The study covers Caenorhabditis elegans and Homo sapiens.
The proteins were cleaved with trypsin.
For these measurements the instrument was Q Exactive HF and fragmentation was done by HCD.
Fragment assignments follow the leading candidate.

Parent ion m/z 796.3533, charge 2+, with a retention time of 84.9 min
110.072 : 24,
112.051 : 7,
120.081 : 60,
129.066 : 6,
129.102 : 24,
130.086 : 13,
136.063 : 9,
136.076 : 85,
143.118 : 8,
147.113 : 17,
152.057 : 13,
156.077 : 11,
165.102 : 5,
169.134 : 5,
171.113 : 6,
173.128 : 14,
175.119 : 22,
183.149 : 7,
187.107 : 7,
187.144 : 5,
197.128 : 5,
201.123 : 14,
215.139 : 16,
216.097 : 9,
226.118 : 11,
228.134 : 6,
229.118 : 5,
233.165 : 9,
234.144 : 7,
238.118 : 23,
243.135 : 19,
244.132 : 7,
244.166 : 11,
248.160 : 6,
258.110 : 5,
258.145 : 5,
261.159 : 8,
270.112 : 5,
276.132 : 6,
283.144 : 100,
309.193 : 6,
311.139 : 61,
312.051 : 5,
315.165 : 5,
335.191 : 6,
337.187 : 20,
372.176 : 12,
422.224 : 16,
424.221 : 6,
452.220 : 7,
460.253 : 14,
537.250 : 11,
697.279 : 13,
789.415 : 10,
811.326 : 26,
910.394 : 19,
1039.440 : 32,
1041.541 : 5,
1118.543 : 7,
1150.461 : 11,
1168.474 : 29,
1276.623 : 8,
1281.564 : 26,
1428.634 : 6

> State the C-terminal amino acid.
It is lysine (K).

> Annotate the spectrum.
y1 147.113; y2 248.160; y3 335.191; y4 422.224; y5 537.250; y6 697.279; y7 811.326; y8 910.394; y9 1039.440; y10 1168.474; y11 1281.564; y12 1428.634; b2 311.139; b3 424.221; y1-H2O 129.102; y1-NH3 130.086; y10-H2O 1150.461; a2 283.144; int. EV-CO 201.123; int. LE-CO 215.139; int. EV 229.118; int. FL-CO 233.165; int. LE 243.135; int. FL 261.159; int. LEE 372.176; immonium F 120.081; immonium Y 136.076

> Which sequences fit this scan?
YFLEEVNC[Carbamidomethyl]DSSTK
Confidence: secure